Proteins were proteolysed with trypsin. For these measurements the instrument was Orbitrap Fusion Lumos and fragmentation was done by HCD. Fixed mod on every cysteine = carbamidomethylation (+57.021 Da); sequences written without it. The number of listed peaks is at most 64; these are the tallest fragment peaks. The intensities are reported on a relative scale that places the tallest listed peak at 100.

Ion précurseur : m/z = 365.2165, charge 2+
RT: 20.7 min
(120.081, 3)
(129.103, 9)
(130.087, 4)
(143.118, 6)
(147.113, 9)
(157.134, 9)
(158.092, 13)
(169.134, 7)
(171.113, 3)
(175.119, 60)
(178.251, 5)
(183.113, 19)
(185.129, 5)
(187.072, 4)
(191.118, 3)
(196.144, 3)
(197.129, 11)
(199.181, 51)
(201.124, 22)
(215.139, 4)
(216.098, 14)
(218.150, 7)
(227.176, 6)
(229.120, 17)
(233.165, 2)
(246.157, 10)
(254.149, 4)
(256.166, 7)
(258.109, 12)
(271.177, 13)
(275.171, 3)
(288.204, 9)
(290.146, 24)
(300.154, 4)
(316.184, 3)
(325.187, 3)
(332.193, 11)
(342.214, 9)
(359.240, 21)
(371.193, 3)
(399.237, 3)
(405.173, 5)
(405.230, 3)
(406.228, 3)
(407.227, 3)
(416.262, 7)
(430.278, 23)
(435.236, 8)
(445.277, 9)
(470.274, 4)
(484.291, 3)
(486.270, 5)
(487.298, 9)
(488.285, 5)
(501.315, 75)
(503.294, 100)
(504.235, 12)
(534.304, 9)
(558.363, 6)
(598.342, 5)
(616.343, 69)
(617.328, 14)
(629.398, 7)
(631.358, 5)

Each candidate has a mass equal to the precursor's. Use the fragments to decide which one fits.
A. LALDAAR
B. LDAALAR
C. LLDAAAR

The answer is B. A count of matched b and y ions gives 4 for A, 9 for B and 4 for C.

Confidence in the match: very strong
Fragment matches:
internal-AL-CO	157.134
y1-NH3	158.092
y1	175.119
internal-AL	185.129
internal-DA	187.072
a2	201.124
b2	229.120
y2	246.157
internal-AAL	256.166
internal-DAA	258.109
b3	300.154
y3-NH3	342.214
y3	359.240
b4	371.193
y4	430.278
y5-NH3	484.291
y5	501.315
y6	616.343